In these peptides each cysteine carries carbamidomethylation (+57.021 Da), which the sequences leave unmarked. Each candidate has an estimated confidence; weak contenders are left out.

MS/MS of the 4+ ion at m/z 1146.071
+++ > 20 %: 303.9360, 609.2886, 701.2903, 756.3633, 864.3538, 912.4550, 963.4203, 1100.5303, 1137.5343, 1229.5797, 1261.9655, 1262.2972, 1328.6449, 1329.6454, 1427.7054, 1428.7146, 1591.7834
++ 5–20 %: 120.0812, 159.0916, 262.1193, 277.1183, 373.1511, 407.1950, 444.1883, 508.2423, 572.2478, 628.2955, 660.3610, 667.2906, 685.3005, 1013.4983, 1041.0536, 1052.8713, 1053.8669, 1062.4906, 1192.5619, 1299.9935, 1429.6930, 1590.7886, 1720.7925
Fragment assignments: 660.36 is y6, 1041.05 is y19^2+, 1052.87 is y28^3+, 1261.97 is y34^3+, 277.12 is b2, 685.30 is b5, 667.29 is b5-H2O, 120.08 is imm F, 1262.30 is y34^3+ 13C
What it could be:
* EFFNFLPLSSQDPAPIRECHDPSDRLVPELDTVVPLESSK (60%)
Observed mass: 4580.255 Da
Another precursor seems to contribute: WGEAGAEYVVESTGVFTTMEK (2+, m/z 1146.03): 373.15 is b3, 407.20 is y3, 444.19 is b4, 508.24 is y4, 572.25 is b6, 609.29 is y5, 701.29 is b7, 756.36 is y6, 864.35 is b8, 912.46 is y8, 963.42 is b9, 1013.50 is y9, 1062.49 is b10, 1100.53 is y10, 1229.58 is y11, 1328.64 is y12, 1427.71 is y13

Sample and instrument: Derived from Mus musculus. Proteins were proteolysed with trypsin. These are HCD spectra acquired on Q Exactive HF-X.